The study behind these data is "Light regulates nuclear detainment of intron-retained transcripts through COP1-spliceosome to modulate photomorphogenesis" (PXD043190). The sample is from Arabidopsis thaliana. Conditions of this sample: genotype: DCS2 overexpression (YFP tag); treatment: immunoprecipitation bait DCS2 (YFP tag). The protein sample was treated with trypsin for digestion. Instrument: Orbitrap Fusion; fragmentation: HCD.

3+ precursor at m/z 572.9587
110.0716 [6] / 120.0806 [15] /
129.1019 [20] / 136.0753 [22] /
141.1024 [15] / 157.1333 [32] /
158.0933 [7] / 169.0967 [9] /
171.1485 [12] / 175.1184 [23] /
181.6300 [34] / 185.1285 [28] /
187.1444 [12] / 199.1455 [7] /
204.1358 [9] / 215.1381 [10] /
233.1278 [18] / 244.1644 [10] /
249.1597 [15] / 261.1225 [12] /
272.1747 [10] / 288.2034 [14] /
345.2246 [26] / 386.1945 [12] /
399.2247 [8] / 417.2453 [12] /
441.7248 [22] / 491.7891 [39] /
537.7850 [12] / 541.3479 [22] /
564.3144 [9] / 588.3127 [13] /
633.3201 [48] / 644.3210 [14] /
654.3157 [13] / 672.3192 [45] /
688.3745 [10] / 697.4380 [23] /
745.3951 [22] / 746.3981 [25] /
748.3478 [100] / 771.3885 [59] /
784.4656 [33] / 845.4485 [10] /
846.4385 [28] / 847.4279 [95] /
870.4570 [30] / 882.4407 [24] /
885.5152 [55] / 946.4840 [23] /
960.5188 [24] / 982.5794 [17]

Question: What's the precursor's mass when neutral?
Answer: M = (m/z − 1.00728) × 3 = 1715.854 Da.

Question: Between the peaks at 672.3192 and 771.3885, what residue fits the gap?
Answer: Taking the difference yields 99.0693, in agreement with valine (V), residue mass 99.0684.

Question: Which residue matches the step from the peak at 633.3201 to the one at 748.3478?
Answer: A difference of 115.0277 is observed; it matches aspartate (D), residue mass 115.0269.

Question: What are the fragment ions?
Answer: y1+ +R at 175.12 | y2+ +I at 288.20 | y3+ +E at 417.25 | y5+ +SE at 633.32 | y6+ +D at 748.35 | y8+ +VV at 946.48 | b6+ at 672.32 | b7+ +V at 771.39 | b7++ at 386.19 | b8+ +V at 870.46 | y1-NH3+ at 158.09 | b6-H2O+ at 654.32 | a6+ at 644.32

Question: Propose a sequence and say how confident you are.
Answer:
1) KEEEGVVVVDSEEIR, almost certain, 99%